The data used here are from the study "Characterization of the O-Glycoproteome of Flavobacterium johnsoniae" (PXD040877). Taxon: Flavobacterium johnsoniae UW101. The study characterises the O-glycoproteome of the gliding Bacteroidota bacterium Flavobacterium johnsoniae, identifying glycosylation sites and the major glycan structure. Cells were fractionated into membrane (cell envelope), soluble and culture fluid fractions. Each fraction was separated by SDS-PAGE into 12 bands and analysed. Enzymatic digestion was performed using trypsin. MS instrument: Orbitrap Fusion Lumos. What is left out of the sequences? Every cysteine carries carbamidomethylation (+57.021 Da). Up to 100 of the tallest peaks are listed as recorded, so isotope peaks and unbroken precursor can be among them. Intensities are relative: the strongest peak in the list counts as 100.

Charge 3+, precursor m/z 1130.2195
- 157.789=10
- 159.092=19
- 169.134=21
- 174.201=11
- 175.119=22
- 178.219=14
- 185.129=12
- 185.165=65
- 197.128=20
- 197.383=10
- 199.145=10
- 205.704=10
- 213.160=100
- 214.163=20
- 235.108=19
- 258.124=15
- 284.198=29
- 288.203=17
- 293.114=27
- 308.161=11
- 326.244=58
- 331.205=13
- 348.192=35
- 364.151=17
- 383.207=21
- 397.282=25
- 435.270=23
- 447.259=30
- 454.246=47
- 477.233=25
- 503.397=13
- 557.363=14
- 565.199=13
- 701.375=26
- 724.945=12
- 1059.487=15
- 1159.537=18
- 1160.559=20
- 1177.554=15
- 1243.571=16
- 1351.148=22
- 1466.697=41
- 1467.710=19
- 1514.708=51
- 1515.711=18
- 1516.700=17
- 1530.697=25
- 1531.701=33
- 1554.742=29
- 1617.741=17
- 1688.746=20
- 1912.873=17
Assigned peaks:
- 175.119: y1
- 288.203: y2
- 435.270: y3
- 701.375: y5
- 1530.697: y12
- 1617.741: y13
- 1159.537: y21++
- 213.160: b2
- 326.244: b3
- 397.282: b4
- 1466.697: y12-CH4SO
- 1243.571: y22-H2O++
- 185.165: a2
- 284.198: internal VLA
- 348.192: internal LAY
- 364.151: internal AYE
- 383.207: internal PVW
- 447.259: internal VLAY
- 454.246: internal PVWA
- 477.233: internal LAYE
- 159.092: imm. W
- 214.163: b2 isotope
- 1467.710: y12-CH4SO isotope
- 1531.701: y12 isotope
Possible peptides:
1. IVLAYEPVWAIGTGETASPEQAQEM[Oxidation]HEFIR: probable, 90%
Mods: oxidation on M25; Mass error: -2.3 ppm; Share of listed intensity explained: 61%; Cleavages seen: 10 of 29; Protein: Triosephosphate isomerase (tpiA, A5FE44); Position in protein: 162-191; Taxon: Flavobacterium johnsoniae; Order taken from the database: I1-V2, Y5-W9, A10-A17, P19-M25, H26-E27